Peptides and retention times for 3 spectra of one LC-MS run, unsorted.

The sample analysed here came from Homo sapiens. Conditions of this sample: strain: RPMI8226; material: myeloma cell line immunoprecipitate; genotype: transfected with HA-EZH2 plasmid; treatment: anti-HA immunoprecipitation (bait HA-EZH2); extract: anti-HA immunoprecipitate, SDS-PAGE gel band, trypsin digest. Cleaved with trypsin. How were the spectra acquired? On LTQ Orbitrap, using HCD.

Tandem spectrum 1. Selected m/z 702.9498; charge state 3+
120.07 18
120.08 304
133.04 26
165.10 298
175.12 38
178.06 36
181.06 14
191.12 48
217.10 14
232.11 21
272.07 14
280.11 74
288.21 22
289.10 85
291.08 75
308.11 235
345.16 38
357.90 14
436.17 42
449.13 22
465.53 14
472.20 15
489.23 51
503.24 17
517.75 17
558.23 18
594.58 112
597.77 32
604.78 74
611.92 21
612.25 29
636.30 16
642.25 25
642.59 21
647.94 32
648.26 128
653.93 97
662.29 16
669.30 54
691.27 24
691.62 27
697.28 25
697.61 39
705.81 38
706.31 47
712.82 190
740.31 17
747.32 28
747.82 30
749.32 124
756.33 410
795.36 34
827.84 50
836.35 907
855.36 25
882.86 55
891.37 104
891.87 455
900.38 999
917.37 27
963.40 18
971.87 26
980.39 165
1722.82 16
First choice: FC(cam)QC(cam)SSEC(pam)QNRFPGC(cam)R
How sure: 0.90
Fragment assignments:
175.12 y1
489.23 y4
636.30 y5
517.75 y8++
604.78 y9++
669.30 y10++
712.82 y11++
756.33 y12++
836.35 y13++
900.38 y14++
980.39 y15++
653.93 y15+++
308.11 b2
436.17 b3
472.20 y4-NH3
747.32 y12-H2O++
747.82 y12-NH3++
827.84 y13-NH3++
891.37 y14-H2O++
891.87 y14-NH3++
971.87 y15-NH3++
280.11 a2
697.28 prec-NH3+++
289.10 C(cam)Q internal
449.13 C(cam)QC(cam) internal
120.08 imm. F
133.04 imm. C(cam)
697.61 prec-NH3+++ 13C
RT (min): 21.1

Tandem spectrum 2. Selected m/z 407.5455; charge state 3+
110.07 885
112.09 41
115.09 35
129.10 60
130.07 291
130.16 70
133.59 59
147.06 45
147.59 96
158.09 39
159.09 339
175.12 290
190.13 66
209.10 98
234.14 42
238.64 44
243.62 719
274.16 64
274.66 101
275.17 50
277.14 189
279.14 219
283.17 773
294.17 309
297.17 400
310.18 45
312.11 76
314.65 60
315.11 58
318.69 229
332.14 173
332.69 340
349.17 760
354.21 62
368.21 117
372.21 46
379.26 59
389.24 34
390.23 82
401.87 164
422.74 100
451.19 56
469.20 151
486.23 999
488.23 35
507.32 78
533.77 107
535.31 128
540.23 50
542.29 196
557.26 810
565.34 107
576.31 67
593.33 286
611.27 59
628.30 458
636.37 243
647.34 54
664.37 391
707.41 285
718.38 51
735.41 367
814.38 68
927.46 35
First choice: HRLWAAHC(pam)R
How sure: 0.90
Fragment assignments:
175.12 y1
349.17 y2
486.23 y3
243.62 y3++
557.26 y4
279.14 y4++
628.30 y5
314.65 y5++
814.38 y6
927.46 y7
542.29 y8++
294.17 b2
147.59 b2++
593.33 b4
297.17 b4++
664.37 b5
332.69 b5++
735.41 b6
368.21 b6++
158.09 y1-NH3
332.14 y2-NH3
469.20 y3-NH3
540.23 y4-NH3
611.27 y5-NH3
533.77 y8-NH3++
277.14 b2-NH3
389.24 b3-H2O
390.23 b3-NH3
576.31 b4-NH3
647.34 b5-NH3
718.38 b6-NH3
379.26 a3
565.34 a4
636.37 a5
707.41 a6
401.87 prec-NH3+++
209.10 AH internal
312.11 HC(pam) internal
110.07 imm. H
112.09 imm. R-NH3
159.09 imm. W
RT (min): 9.8

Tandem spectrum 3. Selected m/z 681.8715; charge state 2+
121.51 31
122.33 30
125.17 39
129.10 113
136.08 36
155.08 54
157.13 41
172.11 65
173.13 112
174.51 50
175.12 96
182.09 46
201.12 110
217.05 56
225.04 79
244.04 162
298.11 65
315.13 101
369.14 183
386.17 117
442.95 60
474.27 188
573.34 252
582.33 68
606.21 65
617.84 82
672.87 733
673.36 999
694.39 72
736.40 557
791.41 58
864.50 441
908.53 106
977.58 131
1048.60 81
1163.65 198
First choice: QADALKYVGIER
How sure: 0.99
Fragment assignments:
175.12 y1
474.27 y4
573.34 y5
736.40 y6
864.50 y7
977.58 y8
1163.65 y10
582.33 y10++
617.84 y11++
315.13 b3
386.17 b4
182.09 b2-H2O
298.11 b3-NH3
369.14 b4-NH3
172.11 a2
672.87 prec-H2O++
673.36 prec-NH3++
136.08 imm. Y
RT (min): 61.6